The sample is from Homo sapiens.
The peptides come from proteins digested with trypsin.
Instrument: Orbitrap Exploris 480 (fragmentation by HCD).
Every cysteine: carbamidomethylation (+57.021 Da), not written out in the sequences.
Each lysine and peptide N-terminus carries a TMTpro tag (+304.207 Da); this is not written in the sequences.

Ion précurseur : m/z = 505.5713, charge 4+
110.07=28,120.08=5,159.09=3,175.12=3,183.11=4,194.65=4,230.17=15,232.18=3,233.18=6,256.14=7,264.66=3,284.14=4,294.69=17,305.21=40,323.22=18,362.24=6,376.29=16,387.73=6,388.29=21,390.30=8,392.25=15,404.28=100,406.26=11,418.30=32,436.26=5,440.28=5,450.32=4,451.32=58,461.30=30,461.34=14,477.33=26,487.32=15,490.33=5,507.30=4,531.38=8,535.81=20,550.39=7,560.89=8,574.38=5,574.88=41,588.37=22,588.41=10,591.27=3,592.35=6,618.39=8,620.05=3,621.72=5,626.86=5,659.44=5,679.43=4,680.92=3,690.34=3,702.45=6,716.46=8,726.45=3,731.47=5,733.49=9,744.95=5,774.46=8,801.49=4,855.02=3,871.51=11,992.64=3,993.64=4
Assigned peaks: 451.32 (y1), 294.69 (y2^2), 774.46 (y3), 387.73 (y3^2), 871.51 (y4), 436.26 (y4^2), 680.92 (y6^2), 744.95 (y8^2), 801.49 (y9^2), 418.30 (b1), 531.38 (b2), 588.41 (b3), 659.44 (b4), 716.46 (b5), 574.88 (b6^2), 390.30 (a1), 618.39 (internal-GAGK), 110.07 (immonium H), 159.09 (immonium W), 305.21 (intact tag)
Proposed peptide: IIGAGKPWHK (confident)
Mods: only the fixed ones | Monoisotopic mass: 2018.2611 Da | Precursor mass error: -2.5 ppm | Matched intensity: 40% | Bonds covered: 9 of 9 | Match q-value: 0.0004 | Protein match: Cysteine and glycine-rich protein 2 (CSRP2, Q16527) | Protein positions: 132-141 | Observed mass: 2018.256 Da